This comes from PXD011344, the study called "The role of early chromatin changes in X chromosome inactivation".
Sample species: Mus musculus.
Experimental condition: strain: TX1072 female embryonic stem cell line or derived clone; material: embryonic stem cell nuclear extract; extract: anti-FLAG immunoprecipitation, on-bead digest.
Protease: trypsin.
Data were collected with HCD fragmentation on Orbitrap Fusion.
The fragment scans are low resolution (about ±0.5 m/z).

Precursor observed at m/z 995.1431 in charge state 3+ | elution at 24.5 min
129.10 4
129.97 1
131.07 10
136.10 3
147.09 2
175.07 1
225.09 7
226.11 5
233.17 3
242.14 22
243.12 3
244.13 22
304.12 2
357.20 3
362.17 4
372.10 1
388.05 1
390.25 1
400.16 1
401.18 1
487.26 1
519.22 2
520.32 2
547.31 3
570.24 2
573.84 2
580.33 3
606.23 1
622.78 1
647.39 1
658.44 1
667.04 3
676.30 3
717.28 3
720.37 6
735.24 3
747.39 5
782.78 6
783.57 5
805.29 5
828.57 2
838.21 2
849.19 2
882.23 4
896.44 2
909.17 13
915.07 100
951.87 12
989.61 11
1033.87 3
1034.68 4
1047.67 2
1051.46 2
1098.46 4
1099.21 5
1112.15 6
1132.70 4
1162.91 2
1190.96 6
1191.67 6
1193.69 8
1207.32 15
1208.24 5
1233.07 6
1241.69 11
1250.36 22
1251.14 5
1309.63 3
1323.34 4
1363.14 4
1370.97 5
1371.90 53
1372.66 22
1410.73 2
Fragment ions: 147.09 y1 +K, 244.13 y2 +P, 357.20 y3 +L, 520.32 y4 +Y, 720.37 y6 +AE, 1051.46 y9 +ESD, 1309.63 y12 +SGN, 1033.87 y20^2+, 1098.46 y21^2+ +E, 1190.96 y23^2+ +GK, 1323.34 y25^2+ +YT, 1371.90 y26^2+ +P, 915.07 y26^3+, 242.14 b2 +LQ, 1132.70 b22^2+, 129.10 y1-18, 225.09 b2-17, 951.87 y27-18^3+ or y27-17^3+, 1241.69 y24^2+ or b12-18, 136.10 imm. Y
Top candidate: LQPYTGKEAPSSKGETSGNESDAEYLPK
How sure: 0.99
Modifications: none
Formula: C128H199N33O49
Share of listed intensity explained: 53%
Protein: DENN domain-containing protein 2C (Dennd2c, Q6P9P8)